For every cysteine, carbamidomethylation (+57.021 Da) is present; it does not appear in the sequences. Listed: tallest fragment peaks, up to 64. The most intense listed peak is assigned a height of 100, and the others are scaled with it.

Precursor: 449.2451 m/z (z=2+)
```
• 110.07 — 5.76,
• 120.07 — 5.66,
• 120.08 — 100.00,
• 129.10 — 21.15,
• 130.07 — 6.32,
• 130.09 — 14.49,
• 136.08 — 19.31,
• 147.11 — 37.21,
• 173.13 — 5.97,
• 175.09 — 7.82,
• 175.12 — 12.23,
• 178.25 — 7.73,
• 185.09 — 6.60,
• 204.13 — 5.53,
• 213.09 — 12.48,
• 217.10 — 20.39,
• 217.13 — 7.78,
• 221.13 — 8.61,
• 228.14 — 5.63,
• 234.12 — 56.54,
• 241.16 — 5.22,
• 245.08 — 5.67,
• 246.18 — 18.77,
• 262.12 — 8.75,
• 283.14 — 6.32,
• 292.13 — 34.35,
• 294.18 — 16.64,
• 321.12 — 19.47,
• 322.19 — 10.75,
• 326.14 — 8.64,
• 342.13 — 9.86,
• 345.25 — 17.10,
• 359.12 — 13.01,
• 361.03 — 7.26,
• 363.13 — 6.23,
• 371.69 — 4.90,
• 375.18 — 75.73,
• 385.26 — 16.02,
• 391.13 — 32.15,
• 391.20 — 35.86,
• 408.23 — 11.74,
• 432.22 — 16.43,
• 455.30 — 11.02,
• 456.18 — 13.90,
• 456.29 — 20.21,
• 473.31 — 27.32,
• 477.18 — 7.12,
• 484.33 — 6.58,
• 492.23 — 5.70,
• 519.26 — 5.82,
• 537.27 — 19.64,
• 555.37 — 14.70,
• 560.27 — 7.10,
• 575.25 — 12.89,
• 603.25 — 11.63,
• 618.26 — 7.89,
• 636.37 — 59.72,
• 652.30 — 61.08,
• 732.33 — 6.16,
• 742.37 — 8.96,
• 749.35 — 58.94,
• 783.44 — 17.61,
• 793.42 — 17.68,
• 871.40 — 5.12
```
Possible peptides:
- NFYQVVK 0.99
PTMs: none
Calculated monoisotopic mass: 896.4756 Da
Mass error: +0.0 ppm
Matched intensity: 40%
Backbone bonds with an ion: 6 of 6
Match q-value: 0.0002
Species: Caenorhabditis elegans
Observed mass: 896.476 Da
Order taken from the database: none
Fragment ions: {"120.08": "imm. F", "129.10": "y1-18", "130.09": "y1-17", "136.08": "imm. Y", "147.11": "y1", "234.12": "a2", "246.18": "y2", "262.12": "b2", "345.25": "y3", "391.20": "int YQV", "455.30": "y4-18", "456.29": "y4-17", "473.31": "y4", "636.37": "y5", "783.44": "y6"}

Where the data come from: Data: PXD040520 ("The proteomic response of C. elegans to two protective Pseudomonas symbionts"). Species of origin: Caenorhabditis elegans. Cleavage enzyme: trypsin. How were the spectra acquired? On Orbitrap Fusion Lumos, using HCD.